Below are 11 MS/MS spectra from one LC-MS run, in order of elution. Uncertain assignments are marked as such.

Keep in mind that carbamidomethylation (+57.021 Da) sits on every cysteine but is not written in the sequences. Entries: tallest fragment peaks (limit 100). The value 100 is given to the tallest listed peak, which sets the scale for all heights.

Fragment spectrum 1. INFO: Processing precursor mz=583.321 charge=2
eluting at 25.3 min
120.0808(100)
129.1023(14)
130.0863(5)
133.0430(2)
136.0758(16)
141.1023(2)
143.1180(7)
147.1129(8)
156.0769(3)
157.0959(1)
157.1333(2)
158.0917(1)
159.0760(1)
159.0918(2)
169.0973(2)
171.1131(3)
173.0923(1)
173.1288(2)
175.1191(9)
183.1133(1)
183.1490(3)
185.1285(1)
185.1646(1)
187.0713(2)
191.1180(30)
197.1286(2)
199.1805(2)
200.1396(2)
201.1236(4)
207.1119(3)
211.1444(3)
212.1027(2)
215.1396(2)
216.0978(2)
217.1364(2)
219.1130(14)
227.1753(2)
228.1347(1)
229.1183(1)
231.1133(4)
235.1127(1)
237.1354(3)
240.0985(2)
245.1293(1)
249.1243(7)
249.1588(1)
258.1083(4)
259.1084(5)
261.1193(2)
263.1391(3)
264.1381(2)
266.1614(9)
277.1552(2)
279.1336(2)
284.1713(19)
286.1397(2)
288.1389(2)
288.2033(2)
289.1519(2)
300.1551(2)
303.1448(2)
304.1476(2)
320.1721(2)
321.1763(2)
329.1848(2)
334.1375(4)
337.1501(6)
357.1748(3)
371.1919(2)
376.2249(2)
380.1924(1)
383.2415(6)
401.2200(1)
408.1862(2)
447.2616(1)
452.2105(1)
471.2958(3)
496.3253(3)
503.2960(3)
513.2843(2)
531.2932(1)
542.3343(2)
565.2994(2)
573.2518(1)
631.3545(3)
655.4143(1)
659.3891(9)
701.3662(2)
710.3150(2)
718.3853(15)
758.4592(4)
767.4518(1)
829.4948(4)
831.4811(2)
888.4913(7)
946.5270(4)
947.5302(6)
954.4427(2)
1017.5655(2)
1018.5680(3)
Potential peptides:
* FADAVYLVHK picked at isotope +3	0.99
Interpreted peaks: y1 (147.11), y2 (284.17), y3 (383.24), y4 (496.33), y5 (659.39), y6 (758.46), y7 (829.49), b2 (219.11), b3 (334.14), y1-18 (129.10), y1-17 (130.09), y2-18 (266.16), a2 (191.12), int AV-28 (143.12), int AD-28 (159.08), int AV (171.11), int AD (187.07), int VH (237.14), int YL-28 (249.16), int ADA (258.11), int VY (263.14), int YL (277.16), int DAV (286.14), int ADAV (357.17), int VYL (376.22), int AVYL (447.26), int YLVH (513.28), imm F (120.08), imm Y (136.08)

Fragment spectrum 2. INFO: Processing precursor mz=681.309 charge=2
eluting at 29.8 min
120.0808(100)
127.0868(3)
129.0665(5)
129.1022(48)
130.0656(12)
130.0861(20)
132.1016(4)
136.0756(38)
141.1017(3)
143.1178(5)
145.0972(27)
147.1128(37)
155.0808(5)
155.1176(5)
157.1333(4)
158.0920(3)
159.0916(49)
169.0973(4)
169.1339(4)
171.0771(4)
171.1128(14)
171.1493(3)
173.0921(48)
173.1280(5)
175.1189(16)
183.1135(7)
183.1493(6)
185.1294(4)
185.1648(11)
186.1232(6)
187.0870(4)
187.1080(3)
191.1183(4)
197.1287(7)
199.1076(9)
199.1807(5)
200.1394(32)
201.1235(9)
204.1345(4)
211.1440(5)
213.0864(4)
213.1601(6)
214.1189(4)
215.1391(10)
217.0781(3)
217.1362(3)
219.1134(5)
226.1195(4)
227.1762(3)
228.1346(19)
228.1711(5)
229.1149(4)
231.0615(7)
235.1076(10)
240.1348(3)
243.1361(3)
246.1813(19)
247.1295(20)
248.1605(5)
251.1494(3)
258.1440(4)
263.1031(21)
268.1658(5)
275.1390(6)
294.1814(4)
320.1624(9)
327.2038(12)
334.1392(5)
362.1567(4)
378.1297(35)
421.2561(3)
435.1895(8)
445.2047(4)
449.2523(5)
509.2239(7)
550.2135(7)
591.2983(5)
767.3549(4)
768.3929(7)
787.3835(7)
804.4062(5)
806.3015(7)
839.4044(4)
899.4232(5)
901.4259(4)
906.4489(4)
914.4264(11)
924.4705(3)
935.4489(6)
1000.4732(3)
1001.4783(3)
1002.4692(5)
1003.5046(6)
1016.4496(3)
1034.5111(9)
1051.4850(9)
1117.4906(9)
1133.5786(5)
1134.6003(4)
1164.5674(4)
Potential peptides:
* GDWTMSSFAQTK picked at isotope +3	0.30
Interpreted peaks: y1 (147.11), y2 (248.16), y7 (768.39), y8 (899.42), y9 (1000.47), y1-18 (129.10), y1-17 (130.09), imm F (120.08), imm W (159.09), y9 M+1 (1001.48)

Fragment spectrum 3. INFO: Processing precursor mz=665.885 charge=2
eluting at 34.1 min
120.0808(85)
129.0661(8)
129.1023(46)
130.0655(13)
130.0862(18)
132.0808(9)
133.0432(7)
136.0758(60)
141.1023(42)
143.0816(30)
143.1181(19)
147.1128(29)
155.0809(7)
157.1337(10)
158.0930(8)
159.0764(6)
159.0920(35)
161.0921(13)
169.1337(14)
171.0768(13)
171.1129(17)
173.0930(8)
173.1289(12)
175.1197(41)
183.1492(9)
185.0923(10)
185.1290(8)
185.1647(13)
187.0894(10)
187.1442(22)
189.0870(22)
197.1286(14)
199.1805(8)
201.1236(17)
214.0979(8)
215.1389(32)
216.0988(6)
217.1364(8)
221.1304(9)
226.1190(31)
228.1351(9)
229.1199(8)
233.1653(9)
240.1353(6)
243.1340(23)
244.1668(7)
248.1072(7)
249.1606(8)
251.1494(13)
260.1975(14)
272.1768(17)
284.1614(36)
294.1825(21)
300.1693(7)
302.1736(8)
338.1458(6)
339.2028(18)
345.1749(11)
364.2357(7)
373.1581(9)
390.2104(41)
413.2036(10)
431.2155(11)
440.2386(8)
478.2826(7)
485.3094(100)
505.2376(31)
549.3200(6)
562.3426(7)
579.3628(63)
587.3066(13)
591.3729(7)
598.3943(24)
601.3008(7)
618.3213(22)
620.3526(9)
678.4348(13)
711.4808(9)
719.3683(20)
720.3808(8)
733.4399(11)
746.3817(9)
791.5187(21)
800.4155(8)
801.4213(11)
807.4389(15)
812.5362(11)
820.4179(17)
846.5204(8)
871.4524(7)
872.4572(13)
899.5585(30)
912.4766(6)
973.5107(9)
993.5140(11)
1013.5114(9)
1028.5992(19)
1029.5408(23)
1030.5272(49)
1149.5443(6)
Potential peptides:
* STIESTILPQLK picked at isotope +1	0.99
Interpreted peaks: y1 (147.11), y2 (260.20), y4 (485.31), y5 (598.39), y6 (711.48), y7 (812.54), y8 (899.56), y9 (1028.60), b2 (189.09), b3 (302.17), b4 (431.22), y1-18 (129.10), y1-17 (130.09), y10-18^2 (562.34), b2-18 (171.08), b3-18 (284.16), b4-18 (413.20), a2 (161.09), int LPQ (339.20)

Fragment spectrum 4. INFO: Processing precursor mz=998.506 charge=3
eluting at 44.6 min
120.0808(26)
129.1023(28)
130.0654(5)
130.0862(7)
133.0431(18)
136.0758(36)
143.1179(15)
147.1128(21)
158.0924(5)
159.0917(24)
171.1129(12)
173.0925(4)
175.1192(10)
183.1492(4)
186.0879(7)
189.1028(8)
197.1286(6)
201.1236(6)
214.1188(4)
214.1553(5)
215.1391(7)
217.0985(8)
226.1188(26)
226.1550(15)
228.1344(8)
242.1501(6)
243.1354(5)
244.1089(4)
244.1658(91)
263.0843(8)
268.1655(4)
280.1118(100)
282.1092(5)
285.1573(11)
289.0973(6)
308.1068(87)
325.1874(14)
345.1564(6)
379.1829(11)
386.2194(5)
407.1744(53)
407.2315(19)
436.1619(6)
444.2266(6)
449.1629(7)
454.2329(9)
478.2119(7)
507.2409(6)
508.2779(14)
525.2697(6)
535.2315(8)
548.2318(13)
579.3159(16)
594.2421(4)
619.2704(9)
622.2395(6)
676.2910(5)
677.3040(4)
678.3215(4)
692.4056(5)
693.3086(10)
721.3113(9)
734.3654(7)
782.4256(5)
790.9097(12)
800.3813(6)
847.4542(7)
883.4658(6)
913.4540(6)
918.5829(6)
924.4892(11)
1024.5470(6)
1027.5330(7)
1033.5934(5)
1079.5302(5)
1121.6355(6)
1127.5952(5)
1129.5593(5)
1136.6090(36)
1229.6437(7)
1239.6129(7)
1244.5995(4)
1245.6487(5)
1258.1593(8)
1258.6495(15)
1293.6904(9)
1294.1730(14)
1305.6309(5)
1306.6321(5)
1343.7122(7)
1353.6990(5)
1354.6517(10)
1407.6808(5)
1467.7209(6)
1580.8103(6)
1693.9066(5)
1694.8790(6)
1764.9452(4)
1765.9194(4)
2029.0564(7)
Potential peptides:
* CFVAGWPQVEAFQARPDDLLIATYPK picked at isotope +1	0.99
Interpreted peaks: y1 (147.11), y2 (244.17), y3 (407.23), y4 (508.28), y5 (579.32), y6 (692.41), y8 (918.58), y9 (1033.59), y20^2 (1136.61), y21^2 (1229.64), y22^2 (1258.16), y23^2 (1293.69), b2 (308.11), b3 (407.17), b4 (478.21), b5 (535.23), b6 (721.31), y1-18 (129.10), y1-17 (130.09), y2-18 (226.16), y18-18 (2029.06), y20-18^2 (1127.60), a1 (133.04), a2 (280.11), a3 (379.18), a5 (507.24), int VA-28 (143.12), int VA (171.11), int AT (173.09), int PQ (226.12), int QV (228.13), int GW (244.11), int PQV (325.19), int PQVE (454.23), int PQVEA (525.27), imm F (120.08), imm Y (136.08), imm W (159.09)

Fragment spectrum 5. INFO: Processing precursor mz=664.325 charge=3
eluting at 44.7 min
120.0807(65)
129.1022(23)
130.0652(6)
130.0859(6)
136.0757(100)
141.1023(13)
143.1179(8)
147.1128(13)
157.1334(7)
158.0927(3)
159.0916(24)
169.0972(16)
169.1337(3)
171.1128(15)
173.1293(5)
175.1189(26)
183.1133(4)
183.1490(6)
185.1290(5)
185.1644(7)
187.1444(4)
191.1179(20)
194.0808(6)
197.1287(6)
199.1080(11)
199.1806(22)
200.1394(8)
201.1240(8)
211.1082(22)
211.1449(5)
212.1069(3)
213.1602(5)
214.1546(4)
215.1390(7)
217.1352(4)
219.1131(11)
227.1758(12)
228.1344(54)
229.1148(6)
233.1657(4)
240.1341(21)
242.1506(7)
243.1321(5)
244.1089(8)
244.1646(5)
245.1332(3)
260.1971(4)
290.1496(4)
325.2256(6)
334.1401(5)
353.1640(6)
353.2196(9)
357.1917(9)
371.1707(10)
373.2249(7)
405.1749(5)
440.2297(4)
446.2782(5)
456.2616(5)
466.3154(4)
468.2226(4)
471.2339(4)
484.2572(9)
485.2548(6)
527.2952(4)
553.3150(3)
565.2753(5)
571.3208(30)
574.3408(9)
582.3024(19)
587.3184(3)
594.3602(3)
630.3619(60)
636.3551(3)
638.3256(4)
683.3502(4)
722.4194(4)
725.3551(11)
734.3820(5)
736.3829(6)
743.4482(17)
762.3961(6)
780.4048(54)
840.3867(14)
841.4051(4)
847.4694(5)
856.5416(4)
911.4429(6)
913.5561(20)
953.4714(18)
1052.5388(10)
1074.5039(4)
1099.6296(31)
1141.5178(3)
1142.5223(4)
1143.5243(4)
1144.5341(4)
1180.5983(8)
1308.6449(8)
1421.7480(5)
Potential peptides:
* QLMNSIVEYMPTPYFR picked at isotope +2	0.90
Interpreted peaks: y1 (175.12), y3 (485.25), y3^2 (243.13), y4 (582.30), y5 (683.35), y6 (780.40), y7 (911.44), y8 (1074.50), b2 (242.15), y1-17 (158.09), y3-17 (468.22), y4-17 (565.28), y6-18 (762.40), a2 (214.15), imm F (120.08), imm Y (136.08)

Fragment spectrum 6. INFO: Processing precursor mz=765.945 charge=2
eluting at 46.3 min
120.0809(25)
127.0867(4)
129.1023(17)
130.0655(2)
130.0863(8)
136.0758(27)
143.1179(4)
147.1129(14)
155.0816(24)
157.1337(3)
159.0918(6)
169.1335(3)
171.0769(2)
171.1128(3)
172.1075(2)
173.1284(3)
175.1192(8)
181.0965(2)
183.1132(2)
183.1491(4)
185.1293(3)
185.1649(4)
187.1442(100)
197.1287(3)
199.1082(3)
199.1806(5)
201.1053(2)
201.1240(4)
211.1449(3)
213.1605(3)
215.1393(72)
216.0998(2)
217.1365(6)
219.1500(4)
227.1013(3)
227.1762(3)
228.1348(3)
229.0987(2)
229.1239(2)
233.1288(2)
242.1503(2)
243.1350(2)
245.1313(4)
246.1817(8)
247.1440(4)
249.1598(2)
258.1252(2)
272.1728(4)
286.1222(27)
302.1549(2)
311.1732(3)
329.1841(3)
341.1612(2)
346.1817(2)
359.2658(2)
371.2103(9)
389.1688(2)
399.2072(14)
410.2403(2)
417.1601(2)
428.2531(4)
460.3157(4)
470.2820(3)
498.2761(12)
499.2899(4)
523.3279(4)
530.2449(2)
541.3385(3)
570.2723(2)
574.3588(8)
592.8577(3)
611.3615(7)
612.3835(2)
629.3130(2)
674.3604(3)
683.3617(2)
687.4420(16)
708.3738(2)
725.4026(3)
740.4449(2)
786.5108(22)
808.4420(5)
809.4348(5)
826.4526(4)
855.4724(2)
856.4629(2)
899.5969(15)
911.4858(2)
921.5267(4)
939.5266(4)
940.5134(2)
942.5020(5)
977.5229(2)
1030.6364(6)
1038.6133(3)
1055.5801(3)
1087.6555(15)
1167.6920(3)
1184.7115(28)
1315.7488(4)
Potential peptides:
* TIMPGMIVLNTIVK picked at isotope +1	0.99
Interpreted peaks: y1 (147.11), y2 (246.18), y3 (359.27), y4 (460.32), y5 (574.36), y6 (687.44), y7 (786.51), y8 (899.60), y9 (1030.64), y10 (1087.66), y11 (1184.71), y11^2 (592.86), y12 (1315.75), b2 (215.14), b3 (346.18), y1-18 (129.10), y1-17 (130.09), y11-17 (1167.69), b2-18 (197.13), a2 (187.14), int PG-28 (127.09), int PG (155.08), int IV-28 (185.16), int IV (213.16), int NT (216.10), int IM-28 (217.14), int LN (228.13), int IM (245.13), int MPG (286.12), int GMI (302.15), int LNT-18 (311.17), int LNT (329.18), int IMPG (399.21), int VLNT (428.25), int PGMIV (498.28), int PGMIVL (611.36)

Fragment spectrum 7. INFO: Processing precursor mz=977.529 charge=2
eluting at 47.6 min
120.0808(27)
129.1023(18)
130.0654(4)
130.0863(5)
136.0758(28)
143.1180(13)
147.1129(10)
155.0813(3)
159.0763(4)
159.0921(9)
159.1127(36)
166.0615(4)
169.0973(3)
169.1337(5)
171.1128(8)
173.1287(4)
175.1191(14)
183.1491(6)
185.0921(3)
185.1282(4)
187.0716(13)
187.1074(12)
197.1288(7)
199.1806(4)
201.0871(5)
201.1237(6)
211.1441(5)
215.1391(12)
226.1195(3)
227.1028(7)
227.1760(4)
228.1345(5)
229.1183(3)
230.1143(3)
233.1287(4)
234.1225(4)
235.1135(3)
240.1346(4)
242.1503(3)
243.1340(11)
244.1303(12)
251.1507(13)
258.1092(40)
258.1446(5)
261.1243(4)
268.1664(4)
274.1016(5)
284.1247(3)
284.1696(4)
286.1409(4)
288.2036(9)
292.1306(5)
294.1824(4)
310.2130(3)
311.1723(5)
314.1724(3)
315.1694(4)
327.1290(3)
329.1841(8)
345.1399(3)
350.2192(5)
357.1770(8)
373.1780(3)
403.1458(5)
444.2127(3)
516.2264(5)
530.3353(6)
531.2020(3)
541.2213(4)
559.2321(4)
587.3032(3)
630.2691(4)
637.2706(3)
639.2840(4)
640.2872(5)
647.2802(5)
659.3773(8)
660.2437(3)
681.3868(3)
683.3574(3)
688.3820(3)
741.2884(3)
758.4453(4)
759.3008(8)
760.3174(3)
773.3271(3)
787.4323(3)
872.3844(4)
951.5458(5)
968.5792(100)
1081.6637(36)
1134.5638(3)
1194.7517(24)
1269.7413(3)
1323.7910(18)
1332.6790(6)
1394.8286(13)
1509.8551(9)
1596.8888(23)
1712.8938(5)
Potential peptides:
* ADAVSDAELLPLVELELR picked at isotope +1	0.99
Interpreted peaks: y1 (175.12), y2 (288.20), y4 (530.34), y5 (659.38), y6 (758.45), y8 (968.58), y9 (1081.66), y10 (1194.75), y11 (1323.79), y12 (1394.83), y13 (1509.86), y14 (1596.89), b2 (187.07), b3 (258.11), b4 (357.18), b5 (444.21), b6 (559.23), b7 (630.27), y8-17 (951.55), b6-18 (541.22), a2 (159.08), a3 (230.11), a4 (329.18), int AV-28 (143.12), int VS-28 (159.11), int VS-18 (169.10), int AV (171.11), int LP-28 (183.15), int VS (187.11), int LL-28 (199.18), int AE (201.09), int VE-28 (201.12), int LP (211.14), int EL-28 (215.14), int LL (227.18), int VE (229.12), int AVS-18 (240.13), int EL (243.13), int AVS (258.14), int SDA (274.10), int DAV (286.14), int PLV (310.21), int AEL (314.17), int SDAE (403.15), int PLVELE (681.39)

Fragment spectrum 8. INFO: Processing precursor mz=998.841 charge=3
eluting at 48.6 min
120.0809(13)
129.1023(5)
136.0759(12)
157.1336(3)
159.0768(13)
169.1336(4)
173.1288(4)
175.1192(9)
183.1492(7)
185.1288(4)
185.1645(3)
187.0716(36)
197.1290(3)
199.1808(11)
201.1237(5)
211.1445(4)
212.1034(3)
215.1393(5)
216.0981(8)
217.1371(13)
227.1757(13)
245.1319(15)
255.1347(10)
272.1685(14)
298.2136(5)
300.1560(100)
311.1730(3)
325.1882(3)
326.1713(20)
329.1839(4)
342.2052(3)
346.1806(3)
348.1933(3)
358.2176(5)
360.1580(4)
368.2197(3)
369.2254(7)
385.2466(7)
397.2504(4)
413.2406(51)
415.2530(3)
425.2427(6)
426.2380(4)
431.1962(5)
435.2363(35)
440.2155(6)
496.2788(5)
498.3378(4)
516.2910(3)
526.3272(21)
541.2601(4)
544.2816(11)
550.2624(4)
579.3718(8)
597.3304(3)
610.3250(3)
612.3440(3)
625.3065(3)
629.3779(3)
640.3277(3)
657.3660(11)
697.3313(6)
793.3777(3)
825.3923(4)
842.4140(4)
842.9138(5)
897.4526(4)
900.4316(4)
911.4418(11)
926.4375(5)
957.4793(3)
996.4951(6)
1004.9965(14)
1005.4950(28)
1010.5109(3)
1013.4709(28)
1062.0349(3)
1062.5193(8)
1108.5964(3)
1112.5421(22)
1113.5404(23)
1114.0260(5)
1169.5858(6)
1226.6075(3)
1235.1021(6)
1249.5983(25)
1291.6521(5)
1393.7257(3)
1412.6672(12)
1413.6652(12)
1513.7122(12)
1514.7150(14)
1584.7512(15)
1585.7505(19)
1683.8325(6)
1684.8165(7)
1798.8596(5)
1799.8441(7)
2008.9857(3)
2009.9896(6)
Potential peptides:
* DALILMITN[Deamidated]PLDVATYHVSTQFDYPR	0.80
Interpreted peaks: y1 (175.12), y2 (272.17), y3 (435.24), y4 (550.26), y5 (697.33), y6 (825.39), y7 (926.44), y8 (1013.47), y9 (1112.54), y10 (1249.60), y10^2 (625.31), y11 (1412.67), y12 (1513.71), y13 (1584.75), y14 (1683.83), y14^2 (842.41), y15 (1798.86), y17 (2008.99), y17^2 (1005.00), y18^2 (1062.52), y20^2 (1169.59), y21^2 (1235.10), y22^2 (1291.65), b2 (187.07), b3 (300.16), b4 (413.24), b5 (526.33), b6 (657.37), y17-17^2 (996.50), b13-17 (1393.73), a2 (159.08), a4 (385.25), int AL-28 (157.13), int PL-28 (183.15), int AL (185.13), int IT-18 (197.13), int LI-28 (199.18), int PL (211.14), int IT (215.14), int LM-28 (217.14), int LI (227.18), int LM (245.13), int ALI (298.21), int N[Deamidated]PL (326.17), int MIT (346.18), int ILM (358.22), int PLDV (425.24), int PLDVA (496.28), int PLDVAT (597.33), imm F (120.08), imm Y (136.08), y14^2 M+1 (842.91), y17^2 M+1 (1005.50), y9 M+1 (1113.54), y11 M+1 (1413.67), y12 M+1 (1514.72), y13 M+1 (1585.75), y17 M+1 (2009.99)

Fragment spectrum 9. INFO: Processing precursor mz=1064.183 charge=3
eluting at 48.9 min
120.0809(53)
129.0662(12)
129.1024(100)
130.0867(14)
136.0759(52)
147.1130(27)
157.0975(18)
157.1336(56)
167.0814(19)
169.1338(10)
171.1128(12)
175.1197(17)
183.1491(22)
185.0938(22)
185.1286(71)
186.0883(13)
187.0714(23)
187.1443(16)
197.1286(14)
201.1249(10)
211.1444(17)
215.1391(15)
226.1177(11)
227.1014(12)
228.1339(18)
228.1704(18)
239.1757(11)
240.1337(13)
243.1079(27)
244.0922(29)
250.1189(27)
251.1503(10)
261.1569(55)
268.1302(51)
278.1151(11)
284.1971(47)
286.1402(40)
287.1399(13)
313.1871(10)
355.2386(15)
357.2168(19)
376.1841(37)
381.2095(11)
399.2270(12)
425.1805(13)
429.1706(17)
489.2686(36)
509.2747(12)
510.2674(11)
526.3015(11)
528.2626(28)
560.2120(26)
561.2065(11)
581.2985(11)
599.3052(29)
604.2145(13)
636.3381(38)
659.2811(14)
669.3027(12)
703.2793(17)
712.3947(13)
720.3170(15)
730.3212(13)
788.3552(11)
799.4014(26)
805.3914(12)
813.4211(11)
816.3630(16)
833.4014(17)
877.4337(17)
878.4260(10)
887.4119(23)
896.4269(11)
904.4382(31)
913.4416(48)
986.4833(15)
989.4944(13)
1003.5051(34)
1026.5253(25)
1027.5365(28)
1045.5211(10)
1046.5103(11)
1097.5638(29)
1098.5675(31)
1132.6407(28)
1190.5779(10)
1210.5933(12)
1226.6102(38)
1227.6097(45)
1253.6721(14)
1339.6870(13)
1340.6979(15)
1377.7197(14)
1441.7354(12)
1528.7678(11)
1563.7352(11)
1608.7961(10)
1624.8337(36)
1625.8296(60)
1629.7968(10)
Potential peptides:
* ALVANGCFAVGEGANM[Oxidation]PSTIDAINYFLDNK picked at isotope +2	0.80
* ALVANGCFAVGEGAN[Deamidated]M[Oxidation]PSTIDAINYFLDNK picked at isotope +1	0.05
Either deamidation, or the instrument picked a heavier isotope.
Interpreted peaks (best match): y1 (147.11), y2 (261.16), y3 (376.18), y4 (489.27), y5 (636.34), y6 (799.40), y7 (913.44), y8 (1026.53), y9 (1097.56), b2 (185.13), b3 (284.20), b4 (355.24), b6 (526.30), b8 (833.40), b9 (904.44), b10 (1003.51), y1-18 (129.10), y1-17 (130.09), y7-17 (896.43), b6-17 (509.27), b7-17 (669.30), b9-17 (887.41), b10-17 (986.48), a2 (157.13), int AVG (228.13), int ANG (243.11), int GEG (244.09), int VGE-18 (268.13), int VGE (286.14), int PSTI (399.23), int NYF (425.18), imm F (120.08), imm Y (136.08), y8 M+1 (1027.54), y9 M+1 (1098.57)

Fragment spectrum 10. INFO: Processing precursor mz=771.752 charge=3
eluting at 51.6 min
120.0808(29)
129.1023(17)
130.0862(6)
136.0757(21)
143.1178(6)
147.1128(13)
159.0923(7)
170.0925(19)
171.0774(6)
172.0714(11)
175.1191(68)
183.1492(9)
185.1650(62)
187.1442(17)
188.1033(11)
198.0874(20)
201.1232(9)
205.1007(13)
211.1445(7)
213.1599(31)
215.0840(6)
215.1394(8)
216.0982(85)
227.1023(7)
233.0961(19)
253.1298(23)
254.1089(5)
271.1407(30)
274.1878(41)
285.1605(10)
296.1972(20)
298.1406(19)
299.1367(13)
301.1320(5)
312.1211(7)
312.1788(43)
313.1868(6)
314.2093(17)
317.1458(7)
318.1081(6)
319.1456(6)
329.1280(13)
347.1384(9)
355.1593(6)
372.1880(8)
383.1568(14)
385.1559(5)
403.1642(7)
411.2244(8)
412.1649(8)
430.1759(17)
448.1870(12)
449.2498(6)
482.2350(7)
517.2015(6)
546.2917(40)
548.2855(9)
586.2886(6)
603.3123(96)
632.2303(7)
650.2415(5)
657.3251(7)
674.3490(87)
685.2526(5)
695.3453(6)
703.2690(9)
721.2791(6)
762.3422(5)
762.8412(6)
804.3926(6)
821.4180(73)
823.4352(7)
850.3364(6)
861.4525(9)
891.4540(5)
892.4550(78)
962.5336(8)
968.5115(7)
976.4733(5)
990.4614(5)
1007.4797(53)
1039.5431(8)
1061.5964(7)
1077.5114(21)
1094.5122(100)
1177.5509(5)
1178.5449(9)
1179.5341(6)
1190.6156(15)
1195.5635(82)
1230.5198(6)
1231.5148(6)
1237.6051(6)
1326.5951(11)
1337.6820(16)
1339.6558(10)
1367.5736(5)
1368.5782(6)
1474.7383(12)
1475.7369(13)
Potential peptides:
* LVTLPEAIHFLTDMEVLDVR picked at isotope +2	0.99
Interpreted peaks: y1 (175.12), y2 (274.19), y7 (861.45), y8 (976.47), y10 (1190.62), y11 (1337.68), y12 (1474.74), b2 (213.16), b3 (314.21), y3-17 (372.19), y14-17^2 (821.42), b3-18 (296.20), a2 (185.17), int PEA (298.14), int LPEA (411.22), int PEAIH (548.29), imm F (120.08), y12 M+1 (1475.74)

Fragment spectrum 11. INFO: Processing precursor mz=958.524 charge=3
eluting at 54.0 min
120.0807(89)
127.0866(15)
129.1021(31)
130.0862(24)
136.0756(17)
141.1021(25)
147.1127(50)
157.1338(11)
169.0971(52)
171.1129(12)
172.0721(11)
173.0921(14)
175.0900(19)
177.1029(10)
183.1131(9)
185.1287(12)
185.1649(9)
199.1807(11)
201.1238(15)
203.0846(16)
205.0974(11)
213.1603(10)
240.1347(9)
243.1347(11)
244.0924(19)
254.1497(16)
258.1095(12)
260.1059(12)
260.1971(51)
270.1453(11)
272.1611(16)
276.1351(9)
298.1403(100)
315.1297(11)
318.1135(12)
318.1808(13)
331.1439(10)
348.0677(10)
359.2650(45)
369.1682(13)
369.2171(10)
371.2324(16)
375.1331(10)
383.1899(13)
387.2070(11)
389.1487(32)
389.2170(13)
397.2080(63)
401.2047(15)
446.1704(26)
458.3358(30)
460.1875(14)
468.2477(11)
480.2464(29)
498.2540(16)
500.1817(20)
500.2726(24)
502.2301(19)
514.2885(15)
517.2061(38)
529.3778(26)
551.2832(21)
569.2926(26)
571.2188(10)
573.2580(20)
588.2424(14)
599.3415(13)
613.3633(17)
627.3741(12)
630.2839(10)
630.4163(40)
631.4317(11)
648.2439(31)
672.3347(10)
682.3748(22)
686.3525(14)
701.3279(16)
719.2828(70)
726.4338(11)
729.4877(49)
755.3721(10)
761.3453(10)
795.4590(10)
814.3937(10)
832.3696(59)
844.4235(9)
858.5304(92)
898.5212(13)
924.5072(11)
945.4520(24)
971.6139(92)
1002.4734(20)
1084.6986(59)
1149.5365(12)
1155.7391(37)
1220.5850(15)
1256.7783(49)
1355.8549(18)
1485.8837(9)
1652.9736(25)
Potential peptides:
* AMQDAMAIIGFAPAEVTALLEVTAVVLK picked at isotope +1	0.99
Interpreted peaks: y1 (147.11), y2 (260.20), y3 (359.27), y4 (458.34), y6 (630.42), y7 (729.49), y8 (858.53), y9 (971.61), y10 (1084.70), y11 (1155.74), y12 (1256.78), y13 (1355.85), y16 (1652.97), b2 (203.08), b3 (331.14), b4 (446.17), b5 (517.21), b6 (648.24), b7 (719.28), b8 (832.37), b9 (945.45), b10 (1002.47), b11 (1149.54), b12 (1220.59), y1-18 (129.10), y1-17 (130.09), b5-17 (500.18), a2 (175.09), int AP-28 (141.10), int AI-28 (157.13), int AP (169.10), int IG (171.11), int TA (173.09), int GF-28 (177.10), int VT-18 (183.11), int AI (185.13), int VL-28 (185.16), int VT (201.12), int GF (205.10), int VL (213.16), int APA (240.13), int LE (243.13), int QD (244.09), int VTA-18 (254.15), int MQ (260.11), int VTA (272.16), int GFA (276.14), int PAE (298.14), int QDA (315.13), int DAM (318.11), int IGF (318.18), int MQD (375.13), int AMAI (387.21), int DAMA (389.15), int IGFA (389.22), int PAEV (397.21), int AEVT (401.20), int PAEVT (498.25), int PAEVTA (569.29), imm F (120.08)

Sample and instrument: The digestion used trypsin. These are HCD spectra acquired on Q Exactive HF.